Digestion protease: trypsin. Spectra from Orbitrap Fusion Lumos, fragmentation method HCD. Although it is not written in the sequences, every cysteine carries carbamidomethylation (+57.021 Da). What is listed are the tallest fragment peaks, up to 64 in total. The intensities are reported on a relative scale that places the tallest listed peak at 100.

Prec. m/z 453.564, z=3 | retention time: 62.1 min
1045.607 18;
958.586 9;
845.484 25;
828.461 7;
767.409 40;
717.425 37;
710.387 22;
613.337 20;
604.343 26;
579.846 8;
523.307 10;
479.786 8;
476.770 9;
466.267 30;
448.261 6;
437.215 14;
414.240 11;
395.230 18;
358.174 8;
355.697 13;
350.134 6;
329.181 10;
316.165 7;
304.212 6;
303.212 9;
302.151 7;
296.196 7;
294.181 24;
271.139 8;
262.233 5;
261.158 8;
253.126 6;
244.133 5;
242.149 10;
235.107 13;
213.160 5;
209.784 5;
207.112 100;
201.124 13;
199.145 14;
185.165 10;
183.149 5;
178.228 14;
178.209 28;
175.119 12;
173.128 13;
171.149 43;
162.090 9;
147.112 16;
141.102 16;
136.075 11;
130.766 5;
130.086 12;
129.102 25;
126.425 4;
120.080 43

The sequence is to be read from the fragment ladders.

At charge 3+, a precursor m/z of 453.564 gives a neutral mass of 1357.670 Da.

Reading from the C-terminal end, the y series starts at water plus a proton (19.018):
y1 147.112: +128.094 = K
y2 294.181: +147.069 = F
y3 395.230: +101.049 = T
y4 466.267: +71.037 = A
y5 613.337: +147.070 = F
y6 710.387: +97.050 = P
y7 767.409: +57.022 = G
Subtracting the last y ion from MH+: 591.27 = an open gap

b series from the N-terminal end, starting value H+ (1.007):
b2 235.107: +234.100 = tentatively A + Y, or F + S, or H + P, order unknown
b3 350.134: +115.027 = D

b 350.134 plus y 767.409 differs from the neutral mass plus two protons by 242.14 = tentatively E + L/I, or K + N, order unknown

Combined: [gap 234.100]D[gap 242.14]GPFATFK. These steps give only the mass of each gap.

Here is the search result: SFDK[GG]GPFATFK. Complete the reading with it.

234.100: SF, 234.100 by calculation
242.14: K[GG], 242.138 by calculation
Its calculated mass is 1357.667 Da, and the precursor gives 1357.670.

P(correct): 0.99
Peak assignments: [(147.112, "y1"), (294.181, "y2"), (395.230, "y3"), (466.267, "y4"), (613.337, "y5"), (710.387, "y6"), (355.697, "y6++"), (767.409, "y7"), (235.107, "b2"), (350.134, "b3"), (129.102, "y1-H2O"), (130.086, "y1-NH3"), (448.261, "y4-H2O"), (207.112, "a2"), (302.151, "internal GPF"), (316.165, "internal PFA"), (358.174, "internal DK[GG]"), (120.080, "imm(F)")]
Probably co-isolated: VVISLQLTAEKR, charge 3, m/z 452.94; its peaks: y1 175.119, b2 199.145, y2 303.212, y5 604.343, y6 717.425, y7 845.484, y9 1045.607